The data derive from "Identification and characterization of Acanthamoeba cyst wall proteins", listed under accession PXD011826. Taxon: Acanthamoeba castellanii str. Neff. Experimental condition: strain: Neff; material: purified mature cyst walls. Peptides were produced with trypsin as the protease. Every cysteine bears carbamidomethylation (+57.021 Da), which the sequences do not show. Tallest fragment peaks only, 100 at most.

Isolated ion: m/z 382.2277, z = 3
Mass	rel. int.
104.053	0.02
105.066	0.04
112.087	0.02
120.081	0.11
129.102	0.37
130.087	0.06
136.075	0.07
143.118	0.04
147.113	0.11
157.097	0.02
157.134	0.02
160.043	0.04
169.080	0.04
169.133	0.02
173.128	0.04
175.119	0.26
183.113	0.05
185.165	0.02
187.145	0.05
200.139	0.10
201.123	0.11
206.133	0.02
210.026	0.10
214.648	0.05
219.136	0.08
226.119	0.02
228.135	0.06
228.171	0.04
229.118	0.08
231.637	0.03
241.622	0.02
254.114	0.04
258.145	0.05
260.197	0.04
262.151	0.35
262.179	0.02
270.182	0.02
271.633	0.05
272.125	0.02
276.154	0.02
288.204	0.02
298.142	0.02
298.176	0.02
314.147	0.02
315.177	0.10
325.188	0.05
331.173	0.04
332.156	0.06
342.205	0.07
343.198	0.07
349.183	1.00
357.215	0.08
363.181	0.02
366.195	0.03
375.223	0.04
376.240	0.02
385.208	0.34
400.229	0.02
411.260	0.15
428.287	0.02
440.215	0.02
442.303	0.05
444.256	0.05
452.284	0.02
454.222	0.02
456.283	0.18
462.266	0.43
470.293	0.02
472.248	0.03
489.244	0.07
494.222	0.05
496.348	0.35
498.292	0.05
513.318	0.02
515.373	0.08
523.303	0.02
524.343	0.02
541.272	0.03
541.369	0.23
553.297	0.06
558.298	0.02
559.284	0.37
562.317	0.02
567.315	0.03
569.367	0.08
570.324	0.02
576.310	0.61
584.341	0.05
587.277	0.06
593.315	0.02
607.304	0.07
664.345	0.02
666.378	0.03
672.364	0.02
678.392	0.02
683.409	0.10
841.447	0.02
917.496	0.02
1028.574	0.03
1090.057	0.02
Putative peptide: VKDLINLSSR
Est. probability: 99%
Chemical formula: C49H89N15O16; Monoisotopic mass: 1143.6612 Da; Intensity explained: 57%; Source protein: CBS domain containing protein (ACA1_067770, L8HEJ6); Location: 94-103; Observed mass: 1143.661 Da
Assigned peaks: y1+ at 175.119; y2+ at 262.151; y3+ at 349.183; y4+ at 462.266; y4++ at 231.637; y5+ at 576.310; y8+ at 917.496; y9++ at 523.303; b2+ at 228.171; b3+ at 343.198; b4+ at 456.283; b5+ at 569.367; b6+ at 683.409; b6++ at 342.205; y3-H2O+ at 331.173; y3-NH3+ at 332.156; y4-H2O+ at 444.256; y5-H2O+ at 558.298; y5-NH3+ at 559.284; y6-NH3+ at 672.364; y9-NH3+ at 1028.574; b3-H2O+ at 325.188; b6-NH3+ at 666.378; a4+ at 428.287; a5+ at 541.369; internal LS-CO at 173.128; internal LS-H2O at 183.113; internal IN-CO at 200.139; internal LS at 201.123; internal IN at 228.135; internal DL at 229.118; internal KDL at 357.215; Imm-R-NH3 at 112.087